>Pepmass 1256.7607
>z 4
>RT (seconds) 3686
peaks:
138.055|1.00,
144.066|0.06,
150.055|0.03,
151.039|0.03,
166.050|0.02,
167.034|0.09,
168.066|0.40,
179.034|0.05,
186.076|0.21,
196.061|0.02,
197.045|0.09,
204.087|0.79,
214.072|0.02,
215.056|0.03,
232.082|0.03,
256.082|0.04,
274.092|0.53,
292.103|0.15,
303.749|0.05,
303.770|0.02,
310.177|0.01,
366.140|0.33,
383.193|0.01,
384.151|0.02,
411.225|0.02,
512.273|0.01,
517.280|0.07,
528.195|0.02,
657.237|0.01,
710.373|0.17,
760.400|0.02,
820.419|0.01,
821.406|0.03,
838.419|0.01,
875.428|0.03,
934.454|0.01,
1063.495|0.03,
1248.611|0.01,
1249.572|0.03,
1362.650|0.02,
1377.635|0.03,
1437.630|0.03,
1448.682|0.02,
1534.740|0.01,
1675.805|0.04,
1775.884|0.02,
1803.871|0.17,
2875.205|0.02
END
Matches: none found
Neutral mass: 5023.014 Da

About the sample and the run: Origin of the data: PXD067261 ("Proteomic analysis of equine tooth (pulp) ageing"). Sample source (organism): Equus caballus. Experimental condition: material: dental pulp of cheek tooth; extract: guanidine hydrochloride extract. The digest was prepared with trypsin. Instrument of acquisition: Q Exactive HF.